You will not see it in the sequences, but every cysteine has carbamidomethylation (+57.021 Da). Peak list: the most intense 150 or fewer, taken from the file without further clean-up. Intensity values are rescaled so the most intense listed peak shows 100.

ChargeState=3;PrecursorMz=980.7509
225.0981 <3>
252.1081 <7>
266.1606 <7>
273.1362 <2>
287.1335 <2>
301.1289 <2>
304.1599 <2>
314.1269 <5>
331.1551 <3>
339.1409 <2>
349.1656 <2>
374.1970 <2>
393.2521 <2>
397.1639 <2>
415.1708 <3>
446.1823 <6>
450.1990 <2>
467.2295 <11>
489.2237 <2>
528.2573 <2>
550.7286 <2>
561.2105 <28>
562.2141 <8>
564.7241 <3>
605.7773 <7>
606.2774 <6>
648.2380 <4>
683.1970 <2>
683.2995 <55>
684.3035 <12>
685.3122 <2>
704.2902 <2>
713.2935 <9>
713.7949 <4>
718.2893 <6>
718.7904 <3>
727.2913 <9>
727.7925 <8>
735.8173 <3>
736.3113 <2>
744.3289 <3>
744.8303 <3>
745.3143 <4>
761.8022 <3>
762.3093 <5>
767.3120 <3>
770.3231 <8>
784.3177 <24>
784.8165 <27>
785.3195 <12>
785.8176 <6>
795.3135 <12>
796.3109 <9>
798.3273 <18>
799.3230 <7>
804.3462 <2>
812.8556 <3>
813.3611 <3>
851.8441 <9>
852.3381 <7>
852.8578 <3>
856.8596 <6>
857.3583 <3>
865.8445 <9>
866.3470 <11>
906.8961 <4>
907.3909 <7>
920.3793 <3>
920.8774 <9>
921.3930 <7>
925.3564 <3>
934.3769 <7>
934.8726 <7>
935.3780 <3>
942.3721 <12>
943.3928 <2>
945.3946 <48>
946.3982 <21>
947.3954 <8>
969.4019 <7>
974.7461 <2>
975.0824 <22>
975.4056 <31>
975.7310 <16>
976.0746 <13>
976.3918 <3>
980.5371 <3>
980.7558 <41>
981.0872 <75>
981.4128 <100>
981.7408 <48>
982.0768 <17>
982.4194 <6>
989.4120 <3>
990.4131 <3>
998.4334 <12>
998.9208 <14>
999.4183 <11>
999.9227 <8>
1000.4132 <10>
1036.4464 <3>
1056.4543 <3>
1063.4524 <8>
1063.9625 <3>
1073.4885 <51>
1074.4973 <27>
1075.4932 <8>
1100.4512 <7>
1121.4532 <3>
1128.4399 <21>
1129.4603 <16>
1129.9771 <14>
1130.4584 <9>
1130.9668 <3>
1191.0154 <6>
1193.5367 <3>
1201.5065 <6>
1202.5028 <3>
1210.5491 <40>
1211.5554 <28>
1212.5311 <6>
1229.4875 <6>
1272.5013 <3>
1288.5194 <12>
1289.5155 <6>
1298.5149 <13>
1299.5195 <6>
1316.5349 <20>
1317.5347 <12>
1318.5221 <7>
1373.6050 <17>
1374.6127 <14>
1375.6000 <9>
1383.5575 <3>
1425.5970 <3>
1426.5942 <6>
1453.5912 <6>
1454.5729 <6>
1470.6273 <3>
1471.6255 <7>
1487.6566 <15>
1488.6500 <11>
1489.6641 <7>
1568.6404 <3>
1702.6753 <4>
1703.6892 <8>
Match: CR(me)DDSFFGETSHNYHKFDSEYER, 0.85
PTMs: methylation on R2
Formula: C127H174N36O44S
Calculated monoisotopic mass: 2939.2205 Da
Mass error: +3.5 ppm
Matched intensity: 59%
Backbone bonds with an ion: 19 of 22
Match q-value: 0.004
Protein match: Matrin-3 (MATR3, P43243)
Residues: 230-252
Organism: Homo sapiens
Precursor neutral mass: 2939.231 Da
Order not shown by the fragments: C1-R2, G8-E9, S19-E20
Peaks accounted for: 225.0981 (internal-SH), 252.1081 (internal-HN), 266.1606 (internal-HK), 273.1362 (internal-YH-CO), 287.1335 (y2-NH3), 301.1289 (internal-YH), 304.1599 (y2), 314.1269 (b2-NH3), 331.1551 (b2), 339.1409 (internal-SHN), 415.1708 (internal-HNY), 446.1823 (b3), 450.1990 (y3-NH3), 467.2295 (y3), 528.2573 (internal-HKFD), 561.2105 (b4), 562.2141 (b4 isotope), 564.7241 (b9^2+), 605.7773 (y9^2+), 606.2774 (y9^2+ isotope), 648.2380 (b5), 683.2995 (y5), 684.3035 (y5 isotope), 685.3122 (y5 2nd isotope), 718.2893 (b12-H2O^2+), 718.7904 (b12-H2O^2+ isotope), 727.2913 (b12^2+), 727.7925 (b12^2+ isotope), 735.8173 (y11-NH3^2+), 744.3289 (y11^2+), 744.8303 (y11^2+ isotope), 767.3120 (a6), 784.3177 (b13^2+), 784.8165 (b13^2+ isotope), 785.3195 (b13^2+ 2nd isotope), 785.8176 (b13^2+ 3rd isotope), 795.3135 (b6), 796.3109 (b6 isotope), 798.3273 (y6), 804.3462 (y12-NH3^2+), 812.8556 (y12^2+), 813.3611 (y12^2+ isotope), 865.8445 (b14^2+), 866.3470 (b14^2+ isotope), 906.8961 (y14^2+), 907.3909 (y14^2+ isotope), 925.3564 (b7-NH3), 934.3769 (b15^2+), 934.8726 (b15^2+ isotope), 935.3780 (b15^2+ 2nd isotope), 942.3721 (b7), 945.3946 (y7), 946.3982 (y7 isotope), 947.3954 (y7 2nd isotope), 974.7461 (precursor-H2O^3+), 975.0824 (precursor-NH3^3+), 989.4120 (b16-H2O^2+), 998.4334 (b16^2+), 1056.4543 (y8-NH3), 1063.4524 (b17-NH3^2+), 1063.9625 (b17-NH3^2+ isotope), 1073.4885 (y8), 1074.4973 (y8 isotope), 1075.4932 (y8 2nd isotope), 1100.4512 (a9), 1128.4399 (b9), 1129.4603 (b18^2+), 1193.5367 (y9-NH3), 1210.5491 (y9), 1211.5554 (y9 isotope), 1229.4875 (b10), 1288.5194 (a11), 1289.5155 (a11 isotope), 1298.5149 (b11-H2O), 1299.5195 (b11-H2O isotope), 1316.5349 (b11), 1317.5347 (b11 isotope), 1373.6050 (y10), 1374.6127 (y10 isotope), 1383.5575 (b22^2+), 1453.5912 (b12), 1470.6273 (y11-NH3), 1487.6566 (y11), 1488.6500 (y11 isotope), 1489.6641 (y11 2nd isotope)

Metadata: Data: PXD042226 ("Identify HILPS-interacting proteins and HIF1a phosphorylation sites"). Taxon: Homo sapiens. Experimental condition: material: in vitro kinase reaction (recombinant GST-HIF1a); treatment: kinase: PLK1 K82R (kinase-dead control). The enzyme used for digestion was trypsin. Fragment spectra were generated by HCD and measured on Q Exactive.